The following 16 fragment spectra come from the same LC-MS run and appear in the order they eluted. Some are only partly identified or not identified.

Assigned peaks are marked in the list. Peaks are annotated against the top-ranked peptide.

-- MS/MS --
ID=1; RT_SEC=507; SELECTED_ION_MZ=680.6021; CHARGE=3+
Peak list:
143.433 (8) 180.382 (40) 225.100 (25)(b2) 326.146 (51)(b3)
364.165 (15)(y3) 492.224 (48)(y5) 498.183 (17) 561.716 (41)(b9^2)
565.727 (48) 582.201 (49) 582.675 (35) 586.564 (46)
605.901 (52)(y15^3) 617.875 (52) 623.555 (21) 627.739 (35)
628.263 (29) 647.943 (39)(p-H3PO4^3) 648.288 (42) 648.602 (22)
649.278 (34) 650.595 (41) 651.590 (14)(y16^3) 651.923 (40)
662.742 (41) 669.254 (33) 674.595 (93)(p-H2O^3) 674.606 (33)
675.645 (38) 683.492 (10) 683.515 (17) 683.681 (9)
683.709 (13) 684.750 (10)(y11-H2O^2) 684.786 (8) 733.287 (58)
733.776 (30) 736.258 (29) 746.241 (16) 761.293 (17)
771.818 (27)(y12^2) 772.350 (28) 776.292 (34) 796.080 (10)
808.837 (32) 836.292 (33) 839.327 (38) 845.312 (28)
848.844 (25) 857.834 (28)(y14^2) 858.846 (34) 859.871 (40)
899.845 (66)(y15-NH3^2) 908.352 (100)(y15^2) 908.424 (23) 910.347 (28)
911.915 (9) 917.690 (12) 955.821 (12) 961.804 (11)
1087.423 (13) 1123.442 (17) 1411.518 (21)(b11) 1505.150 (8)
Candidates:
- SHTGDRPY(+79.97)QC(+57.02)EHAGC(+57.02)GK, probability 90%
Intensity explained: 32% | Source protein: Zinc finger protein 143 (ZNF143, P52747) | Species: Homo sapiens

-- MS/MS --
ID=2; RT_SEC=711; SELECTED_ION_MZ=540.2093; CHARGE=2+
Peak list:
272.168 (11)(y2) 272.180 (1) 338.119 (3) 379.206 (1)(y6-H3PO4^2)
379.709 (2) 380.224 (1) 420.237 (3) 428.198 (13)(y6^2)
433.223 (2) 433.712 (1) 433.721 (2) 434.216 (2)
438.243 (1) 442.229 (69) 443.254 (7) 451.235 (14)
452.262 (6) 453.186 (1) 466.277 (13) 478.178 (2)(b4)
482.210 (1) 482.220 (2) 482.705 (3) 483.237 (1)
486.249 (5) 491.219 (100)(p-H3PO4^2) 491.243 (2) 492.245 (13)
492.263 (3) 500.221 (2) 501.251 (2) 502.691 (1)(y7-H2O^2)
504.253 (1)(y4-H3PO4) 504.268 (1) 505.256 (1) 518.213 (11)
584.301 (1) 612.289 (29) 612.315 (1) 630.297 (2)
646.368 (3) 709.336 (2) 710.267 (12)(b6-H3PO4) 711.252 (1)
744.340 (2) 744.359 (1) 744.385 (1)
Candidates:
- GS(+79.97)PRYS(+79.97)PR, probability 90%
Intensity explained: 39% | Source protein: Serine/arginine-rich splicing factor 1 (SRSF1, Q07955) | Species: Homo sapiens

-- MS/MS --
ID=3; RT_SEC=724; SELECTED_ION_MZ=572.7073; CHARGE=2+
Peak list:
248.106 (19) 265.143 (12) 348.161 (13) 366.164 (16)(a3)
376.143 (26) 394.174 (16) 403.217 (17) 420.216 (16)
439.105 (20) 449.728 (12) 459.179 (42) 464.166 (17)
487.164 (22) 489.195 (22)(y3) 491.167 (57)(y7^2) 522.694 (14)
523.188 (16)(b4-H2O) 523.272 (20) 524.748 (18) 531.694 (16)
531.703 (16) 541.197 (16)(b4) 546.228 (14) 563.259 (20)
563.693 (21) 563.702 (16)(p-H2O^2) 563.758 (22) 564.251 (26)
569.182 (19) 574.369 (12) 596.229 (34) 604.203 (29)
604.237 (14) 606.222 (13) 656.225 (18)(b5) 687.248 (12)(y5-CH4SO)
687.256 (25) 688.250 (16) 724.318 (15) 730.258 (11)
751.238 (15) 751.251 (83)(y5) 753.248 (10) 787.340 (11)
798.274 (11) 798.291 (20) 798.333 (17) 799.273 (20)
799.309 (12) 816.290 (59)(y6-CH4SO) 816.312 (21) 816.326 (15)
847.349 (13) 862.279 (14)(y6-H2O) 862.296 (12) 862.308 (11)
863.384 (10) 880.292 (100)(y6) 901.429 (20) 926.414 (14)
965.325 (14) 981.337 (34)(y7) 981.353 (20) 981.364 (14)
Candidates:
- YTEM(+15.99)DY(+79.97)AR, probability 99%
Intensity explained: 34% | Source protein: mRNA turnover protein 4 homolog (MRTO4, Q9UKD2) | Species: Homo sapiens

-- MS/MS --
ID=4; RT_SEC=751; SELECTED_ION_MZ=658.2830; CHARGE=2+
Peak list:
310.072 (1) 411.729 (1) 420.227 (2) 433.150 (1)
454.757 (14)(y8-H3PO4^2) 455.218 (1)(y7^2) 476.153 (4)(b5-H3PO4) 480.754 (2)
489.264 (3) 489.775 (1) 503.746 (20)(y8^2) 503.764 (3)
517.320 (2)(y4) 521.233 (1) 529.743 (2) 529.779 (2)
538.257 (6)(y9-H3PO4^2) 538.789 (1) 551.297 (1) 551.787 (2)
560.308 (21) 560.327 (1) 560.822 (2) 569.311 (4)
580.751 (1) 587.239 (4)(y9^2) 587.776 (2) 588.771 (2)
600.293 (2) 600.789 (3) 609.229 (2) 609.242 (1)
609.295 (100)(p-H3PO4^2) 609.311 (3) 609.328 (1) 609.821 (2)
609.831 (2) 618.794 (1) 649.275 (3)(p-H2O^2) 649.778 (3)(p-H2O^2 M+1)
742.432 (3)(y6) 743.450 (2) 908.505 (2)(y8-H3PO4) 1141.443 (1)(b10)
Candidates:
- AAS(+79.97)PS(+79.97)PQSVRR, probability 99%
Intensity explained: 68% | Source protein: Serine/arginine repetitive matrix protein 1 (SRRM1, Q8IYB3) | Species: Homo sapiens

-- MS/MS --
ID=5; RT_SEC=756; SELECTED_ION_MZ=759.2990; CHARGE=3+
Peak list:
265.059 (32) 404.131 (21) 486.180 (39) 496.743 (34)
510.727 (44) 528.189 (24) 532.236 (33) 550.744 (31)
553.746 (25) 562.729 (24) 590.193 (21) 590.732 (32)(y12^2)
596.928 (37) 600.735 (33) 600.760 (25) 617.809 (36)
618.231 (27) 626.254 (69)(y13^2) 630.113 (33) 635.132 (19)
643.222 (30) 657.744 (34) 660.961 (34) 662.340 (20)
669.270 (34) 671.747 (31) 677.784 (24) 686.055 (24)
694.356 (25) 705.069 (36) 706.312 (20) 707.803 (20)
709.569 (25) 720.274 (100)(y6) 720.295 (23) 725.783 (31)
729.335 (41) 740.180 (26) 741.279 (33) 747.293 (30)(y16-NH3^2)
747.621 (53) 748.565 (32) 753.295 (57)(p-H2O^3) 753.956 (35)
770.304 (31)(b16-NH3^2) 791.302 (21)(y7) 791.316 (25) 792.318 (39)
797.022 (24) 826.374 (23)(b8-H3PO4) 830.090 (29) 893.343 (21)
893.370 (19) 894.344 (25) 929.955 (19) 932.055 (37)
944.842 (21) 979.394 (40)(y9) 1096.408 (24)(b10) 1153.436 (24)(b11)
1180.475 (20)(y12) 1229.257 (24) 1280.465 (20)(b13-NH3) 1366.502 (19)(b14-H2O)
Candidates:
- EDKS(+79.97)PETGTAGGSSTASY(+79.97)SAGR, probability 80%
- EDKSPET(+79.97)GTAGGSSTASY(+79.97)SAGR, probability 5%
Source protein: Biorientation of chromosomes in cell division protein 1-like 1 (BOD1L1, Q8NFC6) | Species: Homo sapiens

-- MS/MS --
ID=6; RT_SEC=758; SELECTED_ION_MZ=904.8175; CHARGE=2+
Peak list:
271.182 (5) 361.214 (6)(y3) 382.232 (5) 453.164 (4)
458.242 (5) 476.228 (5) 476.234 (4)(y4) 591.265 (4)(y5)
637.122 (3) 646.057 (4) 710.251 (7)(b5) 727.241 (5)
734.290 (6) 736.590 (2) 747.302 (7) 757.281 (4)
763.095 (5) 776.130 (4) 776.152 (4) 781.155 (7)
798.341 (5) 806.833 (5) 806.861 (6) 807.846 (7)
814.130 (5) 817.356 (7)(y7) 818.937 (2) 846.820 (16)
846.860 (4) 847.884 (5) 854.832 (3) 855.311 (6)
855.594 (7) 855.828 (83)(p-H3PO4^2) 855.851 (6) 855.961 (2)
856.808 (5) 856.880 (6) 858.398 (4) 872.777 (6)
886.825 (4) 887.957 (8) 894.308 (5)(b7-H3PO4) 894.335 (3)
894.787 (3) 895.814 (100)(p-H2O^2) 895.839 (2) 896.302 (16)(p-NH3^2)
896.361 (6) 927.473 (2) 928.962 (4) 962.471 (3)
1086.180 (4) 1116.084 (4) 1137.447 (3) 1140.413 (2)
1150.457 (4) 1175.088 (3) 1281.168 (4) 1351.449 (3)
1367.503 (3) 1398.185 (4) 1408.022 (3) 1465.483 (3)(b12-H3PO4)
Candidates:
- ES(+79.97)RQES(+79.97)DPEDDDVK, probability 90%
Intensity explained: 48% | Source protein: Pinin (PNN, Q9H307) | Species: Homo sapiens

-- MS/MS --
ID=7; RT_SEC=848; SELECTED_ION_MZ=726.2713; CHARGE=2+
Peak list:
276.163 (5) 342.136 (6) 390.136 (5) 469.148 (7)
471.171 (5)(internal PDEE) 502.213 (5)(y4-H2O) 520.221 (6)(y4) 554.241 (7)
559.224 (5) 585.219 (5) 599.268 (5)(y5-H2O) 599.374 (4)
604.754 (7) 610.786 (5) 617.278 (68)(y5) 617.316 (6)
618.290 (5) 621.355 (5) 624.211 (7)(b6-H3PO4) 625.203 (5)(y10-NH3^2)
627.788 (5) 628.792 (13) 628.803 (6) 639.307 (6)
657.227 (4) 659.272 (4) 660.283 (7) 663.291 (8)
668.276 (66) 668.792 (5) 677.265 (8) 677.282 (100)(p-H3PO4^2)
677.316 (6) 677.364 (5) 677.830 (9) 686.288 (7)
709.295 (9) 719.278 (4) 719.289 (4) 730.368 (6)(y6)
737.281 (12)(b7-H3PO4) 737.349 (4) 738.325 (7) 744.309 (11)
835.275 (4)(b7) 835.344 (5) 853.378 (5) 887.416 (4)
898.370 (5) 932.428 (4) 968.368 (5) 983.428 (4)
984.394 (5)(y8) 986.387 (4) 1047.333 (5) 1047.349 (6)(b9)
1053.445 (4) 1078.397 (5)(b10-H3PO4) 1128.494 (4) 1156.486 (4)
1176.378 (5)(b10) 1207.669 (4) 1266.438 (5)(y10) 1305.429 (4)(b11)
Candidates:
- KGS(+79.97)DSS(+79.97)IPDEEK, probability 55%
- KGS(+79.97)DS(+79.97)SIPDEEK, probability 35%
- KGSDS(+79.97)S(+79.97)IPDEEK, probability 5%
Source protein: Probable JmjC domain-containing histone demethylation protein 2C (JMJD1C, Q15652) | Species: Homo sapiens

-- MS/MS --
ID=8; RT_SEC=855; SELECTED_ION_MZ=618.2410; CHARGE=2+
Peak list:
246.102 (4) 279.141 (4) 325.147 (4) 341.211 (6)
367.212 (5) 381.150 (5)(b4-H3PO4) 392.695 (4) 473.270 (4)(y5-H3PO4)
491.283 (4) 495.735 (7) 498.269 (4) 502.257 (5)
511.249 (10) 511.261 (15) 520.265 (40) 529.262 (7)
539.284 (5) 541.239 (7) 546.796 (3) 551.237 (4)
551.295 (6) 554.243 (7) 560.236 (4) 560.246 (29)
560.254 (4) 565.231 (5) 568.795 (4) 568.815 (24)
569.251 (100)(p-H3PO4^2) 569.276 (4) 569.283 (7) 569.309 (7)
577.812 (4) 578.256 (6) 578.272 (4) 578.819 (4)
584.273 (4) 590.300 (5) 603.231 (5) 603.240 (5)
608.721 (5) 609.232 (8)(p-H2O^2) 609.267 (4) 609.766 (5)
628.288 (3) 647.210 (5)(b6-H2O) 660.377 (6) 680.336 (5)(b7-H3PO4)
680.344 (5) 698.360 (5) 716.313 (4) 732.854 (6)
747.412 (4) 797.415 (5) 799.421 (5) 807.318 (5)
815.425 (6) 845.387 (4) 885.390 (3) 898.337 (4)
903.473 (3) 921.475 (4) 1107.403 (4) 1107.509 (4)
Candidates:
- HS(+79.97)SSVSLSS(+79.97)GK, probability 25%
- HS(+79.97)SSVSLS(+79.97)SGK, probability 15%
- HS(+79.97)SSVS(+79.97)LSSGK, probability 10%
- HSSS(+79.97)VSLSS(+79.97)GK, probability 10%

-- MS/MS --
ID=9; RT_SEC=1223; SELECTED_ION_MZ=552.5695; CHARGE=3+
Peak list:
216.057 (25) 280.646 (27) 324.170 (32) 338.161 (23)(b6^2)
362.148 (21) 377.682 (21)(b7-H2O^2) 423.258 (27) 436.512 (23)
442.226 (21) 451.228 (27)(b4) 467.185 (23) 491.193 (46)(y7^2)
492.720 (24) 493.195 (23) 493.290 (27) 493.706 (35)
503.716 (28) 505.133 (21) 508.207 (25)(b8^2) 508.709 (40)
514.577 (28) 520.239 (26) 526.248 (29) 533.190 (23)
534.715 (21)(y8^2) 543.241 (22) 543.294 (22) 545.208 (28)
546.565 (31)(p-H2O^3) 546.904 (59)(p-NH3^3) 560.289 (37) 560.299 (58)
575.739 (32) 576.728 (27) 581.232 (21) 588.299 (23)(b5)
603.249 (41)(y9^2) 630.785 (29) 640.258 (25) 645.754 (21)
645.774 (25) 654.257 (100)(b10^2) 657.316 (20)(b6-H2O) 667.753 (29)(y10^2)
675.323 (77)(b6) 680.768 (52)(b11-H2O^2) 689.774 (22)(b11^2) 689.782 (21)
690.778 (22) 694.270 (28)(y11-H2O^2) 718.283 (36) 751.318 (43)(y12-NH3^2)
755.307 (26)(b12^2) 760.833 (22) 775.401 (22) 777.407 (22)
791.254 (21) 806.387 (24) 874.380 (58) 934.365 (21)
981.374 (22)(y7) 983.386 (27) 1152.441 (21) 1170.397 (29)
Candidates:
- HLAEHSPY(+79.97)YEAMK, probability 85%
- HLAEHSPYY(+79.97)EAMK, probability 10%
Intensity explained: 38% | Source protein: Heat shock protein 75 kDa, mitochondrial (TRAP1, Q12931) | Species: Homo sapiens

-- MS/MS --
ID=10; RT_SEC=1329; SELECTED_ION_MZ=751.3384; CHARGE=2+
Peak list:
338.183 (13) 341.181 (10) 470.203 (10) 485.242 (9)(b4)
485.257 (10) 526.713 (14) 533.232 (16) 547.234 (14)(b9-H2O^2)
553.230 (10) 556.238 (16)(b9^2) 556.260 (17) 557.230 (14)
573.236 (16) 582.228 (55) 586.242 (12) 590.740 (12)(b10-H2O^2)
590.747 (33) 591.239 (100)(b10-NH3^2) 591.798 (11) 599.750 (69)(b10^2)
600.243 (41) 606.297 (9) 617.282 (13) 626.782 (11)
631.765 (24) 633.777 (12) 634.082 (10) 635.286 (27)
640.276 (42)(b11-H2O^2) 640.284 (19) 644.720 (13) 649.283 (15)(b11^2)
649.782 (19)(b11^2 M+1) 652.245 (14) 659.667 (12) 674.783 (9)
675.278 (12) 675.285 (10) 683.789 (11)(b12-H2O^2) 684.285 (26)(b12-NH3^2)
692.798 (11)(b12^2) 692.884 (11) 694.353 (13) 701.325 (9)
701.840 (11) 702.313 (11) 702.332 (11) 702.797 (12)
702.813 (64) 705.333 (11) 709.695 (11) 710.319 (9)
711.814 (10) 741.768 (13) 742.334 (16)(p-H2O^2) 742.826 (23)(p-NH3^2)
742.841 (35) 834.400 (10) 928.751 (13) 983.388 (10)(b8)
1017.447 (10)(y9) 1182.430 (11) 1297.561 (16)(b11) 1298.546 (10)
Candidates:
- QAERPASY(+79.97)QSVSV, probability 90%
- QAERPAS(+79.97)YQSVSV, probability 5%
Intensity explained: 36% | Source protein: Serine racemase (SRR, Q9GZT4) | Species: Homo sapiens

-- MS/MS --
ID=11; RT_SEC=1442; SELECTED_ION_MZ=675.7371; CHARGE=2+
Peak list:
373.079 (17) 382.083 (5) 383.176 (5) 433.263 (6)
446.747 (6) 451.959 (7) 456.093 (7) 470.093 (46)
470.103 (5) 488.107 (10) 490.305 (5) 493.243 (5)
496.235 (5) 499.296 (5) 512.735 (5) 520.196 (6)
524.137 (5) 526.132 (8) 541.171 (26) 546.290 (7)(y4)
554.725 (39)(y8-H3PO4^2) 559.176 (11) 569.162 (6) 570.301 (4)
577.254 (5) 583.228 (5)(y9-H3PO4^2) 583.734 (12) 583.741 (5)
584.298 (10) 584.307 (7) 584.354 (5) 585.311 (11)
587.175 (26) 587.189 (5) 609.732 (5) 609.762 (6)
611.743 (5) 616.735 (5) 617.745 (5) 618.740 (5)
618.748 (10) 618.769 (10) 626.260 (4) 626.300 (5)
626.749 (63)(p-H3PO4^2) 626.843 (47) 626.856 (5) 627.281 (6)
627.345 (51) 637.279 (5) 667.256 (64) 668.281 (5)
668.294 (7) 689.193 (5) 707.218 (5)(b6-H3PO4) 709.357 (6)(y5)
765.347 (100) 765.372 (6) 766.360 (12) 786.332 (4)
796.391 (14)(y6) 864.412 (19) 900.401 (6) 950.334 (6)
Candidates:
- SGS(+79.97)Y(+79.97)SYLEER, probability 65%
- S(+79.97)GS(+79.97)YSYLEER, probability 10%
- SGSY(+79.97)S(+79.97)YLEER, probability 10%
- SGS(+79.97)YS(+79.97)YLEER, probability 5%
Source protein: Protein phosphatase 1 regulatory subunit 12A (PPP1R12A, O14974) | Species: Homo sapiens

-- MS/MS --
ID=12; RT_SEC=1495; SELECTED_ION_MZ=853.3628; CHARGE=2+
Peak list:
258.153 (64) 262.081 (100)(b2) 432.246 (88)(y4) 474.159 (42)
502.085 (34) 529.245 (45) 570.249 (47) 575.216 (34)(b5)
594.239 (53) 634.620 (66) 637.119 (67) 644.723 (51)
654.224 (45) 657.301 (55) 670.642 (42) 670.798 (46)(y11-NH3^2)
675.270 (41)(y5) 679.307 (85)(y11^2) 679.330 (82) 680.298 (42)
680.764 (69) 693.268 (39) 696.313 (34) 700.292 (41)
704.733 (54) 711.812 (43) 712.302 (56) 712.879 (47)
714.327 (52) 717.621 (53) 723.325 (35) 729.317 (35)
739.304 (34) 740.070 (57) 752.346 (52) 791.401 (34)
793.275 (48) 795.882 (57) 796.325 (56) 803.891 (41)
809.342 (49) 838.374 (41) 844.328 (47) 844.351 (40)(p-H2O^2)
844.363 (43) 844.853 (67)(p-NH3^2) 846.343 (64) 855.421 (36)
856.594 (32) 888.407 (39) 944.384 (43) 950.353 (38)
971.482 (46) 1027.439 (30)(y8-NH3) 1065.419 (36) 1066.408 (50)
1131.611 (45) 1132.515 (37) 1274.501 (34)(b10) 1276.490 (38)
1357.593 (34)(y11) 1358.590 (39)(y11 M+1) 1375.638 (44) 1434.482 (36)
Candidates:
- TC(+57.02)SPESQQIY(+79.97)GDIK, probability 90%
Intensity explained: 21% | Source protein: FLYWCH-type zinc finger-containing protein 1 (FLYWCH1, Q4VC44) | Species: Homo sapiens

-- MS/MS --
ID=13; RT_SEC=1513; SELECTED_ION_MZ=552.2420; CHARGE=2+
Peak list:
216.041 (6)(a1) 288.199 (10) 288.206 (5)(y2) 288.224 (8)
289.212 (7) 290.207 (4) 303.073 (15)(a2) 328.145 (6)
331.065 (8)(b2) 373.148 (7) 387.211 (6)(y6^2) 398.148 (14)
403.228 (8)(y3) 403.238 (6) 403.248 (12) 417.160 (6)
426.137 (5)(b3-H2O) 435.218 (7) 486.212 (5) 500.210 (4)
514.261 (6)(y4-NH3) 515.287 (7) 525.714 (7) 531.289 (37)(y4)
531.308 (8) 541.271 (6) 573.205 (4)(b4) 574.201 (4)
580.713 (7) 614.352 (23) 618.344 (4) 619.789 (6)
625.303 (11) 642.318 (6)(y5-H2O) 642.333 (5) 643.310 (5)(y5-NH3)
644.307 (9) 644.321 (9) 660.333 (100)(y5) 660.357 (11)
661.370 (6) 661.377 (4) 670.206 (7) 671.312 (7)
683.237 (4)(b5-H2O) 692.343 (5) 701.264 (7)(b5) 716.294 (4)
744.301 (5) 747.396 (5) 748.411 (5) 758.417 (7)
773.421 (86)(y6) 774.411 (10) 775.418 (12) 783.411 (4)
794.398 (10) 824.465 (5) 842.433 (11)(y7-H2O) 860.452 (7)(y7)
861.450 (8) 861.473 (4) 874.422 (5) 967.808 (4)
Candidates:
- Y(+79.97)SLEQDIR, probability 99%
Intensity explained: 49% | Source protein: Epidermal growth factor receptor substrate 15-like 1 (EPS15L1, Q9UBC2) | Species: Homo sapiens

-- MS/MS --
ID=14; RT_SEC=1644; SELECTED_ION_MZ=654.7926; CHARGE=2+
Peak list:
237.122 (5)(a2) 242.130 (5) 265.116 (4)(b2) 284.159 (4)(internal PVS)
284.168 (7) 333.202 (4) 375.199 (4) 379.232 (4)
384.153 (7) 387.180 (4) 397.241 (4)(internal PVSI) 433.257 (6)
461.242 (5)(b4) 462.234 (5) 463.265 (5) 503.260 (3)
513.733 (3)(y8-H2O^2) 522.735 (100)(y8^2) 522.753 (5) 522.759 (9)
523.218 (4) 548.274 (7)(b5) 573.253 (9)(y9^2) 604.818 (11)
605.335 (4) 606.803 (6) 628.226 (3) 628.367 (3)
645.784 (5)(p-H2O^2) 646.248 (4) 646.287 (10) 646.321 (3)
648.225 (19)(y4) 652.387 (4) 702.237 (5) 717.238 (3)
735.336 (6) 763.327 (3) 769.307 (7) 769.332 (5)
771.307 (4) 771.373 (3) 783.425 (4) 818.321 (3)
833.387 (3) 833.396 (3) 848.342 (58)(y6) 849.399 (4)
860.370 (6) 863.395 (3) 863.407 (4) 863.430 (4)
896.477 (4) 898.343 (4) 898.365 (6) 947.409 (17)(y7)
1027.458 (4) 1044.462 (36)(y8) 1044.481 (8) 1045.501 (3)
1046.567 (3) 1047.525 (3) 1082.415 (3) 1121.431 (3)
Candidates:
- YTPVSIY(+79.97)EEK, probability 99%
Intensity explained: 54% | Source protein: Cysteine-rich protein 2-binding protein (KAT14, Q9H8E8) | Species: Homo sapiens
Likely also present: NFIAQGPYENR [z=2] - 375.199 -> b3, 735.336 -> y6, 863.395 -> y7, 1047.525 -> y9

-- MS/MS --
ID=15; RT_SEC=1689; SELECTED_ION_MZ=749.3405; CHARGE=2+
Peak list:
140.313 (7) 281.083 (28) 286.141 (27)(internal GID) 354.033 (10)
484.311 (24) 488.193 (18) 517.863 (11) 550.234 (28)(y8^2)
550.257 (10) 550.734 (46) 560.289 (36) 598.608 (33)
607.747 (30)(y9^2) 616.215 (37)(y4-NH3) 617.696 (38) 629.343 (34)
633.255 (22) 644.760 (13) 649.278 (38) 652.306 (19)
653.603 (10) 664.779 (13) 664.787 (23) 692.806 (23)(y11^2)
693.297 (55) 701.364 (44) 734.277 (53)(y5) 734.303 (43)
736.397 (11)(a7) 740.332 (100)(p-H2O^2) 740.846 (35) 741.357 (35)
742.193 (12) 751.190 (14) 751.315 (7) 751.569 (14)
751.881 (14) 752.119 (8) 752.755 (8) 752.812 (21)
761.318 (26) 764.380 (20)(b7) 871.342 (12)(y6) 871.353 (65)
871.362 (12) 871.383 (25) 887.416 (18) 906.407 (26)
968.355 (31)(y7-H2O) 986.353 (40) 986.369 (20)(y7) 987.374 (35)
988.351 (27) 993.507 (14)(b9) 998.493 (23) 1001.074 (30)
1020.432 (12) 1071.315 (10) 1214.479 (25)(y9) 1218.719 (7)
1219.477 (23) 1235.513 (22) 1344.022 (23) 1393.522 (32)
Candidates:
- IGIDIDHTQSY(+79.97)R, probability 99%
Intensity explained: 26% | Source protein: Msx2-interacting protein (SPEN, Q96T58) | Species: Homo sapiens

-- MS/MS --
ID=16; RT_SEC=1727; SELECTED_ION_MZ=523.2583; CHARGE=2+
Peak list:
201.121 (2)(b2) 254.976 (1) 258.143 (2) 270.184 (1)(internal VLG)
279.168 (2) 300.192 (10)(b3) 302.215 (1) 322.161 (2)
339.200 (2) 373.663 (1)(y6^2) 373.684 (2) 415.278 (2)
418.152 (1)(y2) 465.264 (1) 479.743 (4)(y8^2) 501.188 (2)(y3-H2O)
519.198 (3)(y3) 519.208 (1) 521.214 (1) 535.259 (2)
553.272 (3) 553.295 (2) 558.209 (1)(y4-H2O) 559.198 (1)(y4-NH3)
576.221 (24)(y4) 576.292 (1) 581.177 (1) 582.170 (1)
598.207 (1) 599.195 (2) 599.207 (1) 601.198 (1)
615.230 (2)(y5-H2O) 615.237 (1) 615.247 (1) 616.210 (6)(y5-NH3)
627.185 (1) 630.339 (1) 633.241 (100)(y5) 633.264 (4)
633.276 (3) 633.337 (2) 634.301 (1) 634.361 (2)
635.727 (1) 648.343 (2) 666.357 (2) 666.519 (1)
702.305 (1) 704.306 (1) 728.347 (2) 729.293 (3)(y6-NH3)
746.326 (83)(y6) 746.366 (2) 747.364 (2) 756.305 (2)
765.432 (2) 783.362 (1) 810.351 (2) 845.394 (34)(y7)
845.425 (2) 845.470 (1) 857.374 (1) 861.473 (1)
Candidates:
- SLVLGGTY(+79.97)R, probability 99%
Intensity explained: 79% | Source protein: F-box/LRR-repeat protein 12 (FBXL12, Q9NXK8) | Species: Homo sapiens

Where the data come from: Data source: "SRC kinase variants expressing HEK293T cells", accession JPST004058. Sample species: Homo sapiens. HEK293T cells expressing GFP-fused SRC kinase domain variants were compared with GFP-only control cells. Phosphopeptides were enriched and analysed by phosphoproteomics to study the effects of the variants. Cleavage enzyme: trypsin.